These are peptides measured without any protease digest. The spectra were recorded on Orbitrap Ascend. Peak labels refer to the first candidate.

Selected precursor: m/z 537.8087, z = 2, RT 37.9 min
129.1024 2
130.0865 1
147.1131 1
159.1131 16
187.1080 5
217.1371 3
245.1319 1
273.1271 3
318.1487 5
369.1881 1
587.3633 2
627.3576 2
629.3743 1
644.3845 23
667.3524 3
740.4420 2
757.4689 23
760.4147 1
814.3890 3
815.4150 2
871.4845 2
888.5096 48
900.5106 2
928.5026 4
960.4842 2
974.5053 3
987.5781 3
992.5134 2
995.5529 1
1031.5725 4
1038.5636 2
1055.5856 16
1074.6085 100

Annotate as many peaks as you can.
147.1131 (y1), 587.3633 (y5), 644.3845 (y6), 757.4689 (y7), 888.5096 (y8), 987.5781 (y9), 187.1080 (b2), 318.1487 (b3), 815.4150 (b8), 928.5026 (b9), 129.1024 (y1-H2O), 130.0865 (y1-NH3), 627.3576 (y6-NH3), 740.4420 (y7-NH3), 871.4845 (y8-NH3), 159.1131 (a2), 900.5106 (a9), 1074.6085 (precursor), 217.1371 (int(ML-CO)), 245.1319 (int(ML))

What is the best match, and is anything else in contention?
SVMLGGRNIK
How sure: almost certain

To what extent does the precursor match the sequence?
By calculation the m/z is 537.8081, which means an error of +1.2 ppm.

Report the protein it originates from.
Poly(U)-binding-splicing factor PUF60 (PUF60, Q9UHX1), residues 192 to 201.

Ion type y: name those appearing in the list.
y1, y5, y6, y7, y8 and y9.

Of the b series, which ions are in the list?
b2, b3, b8 and b9.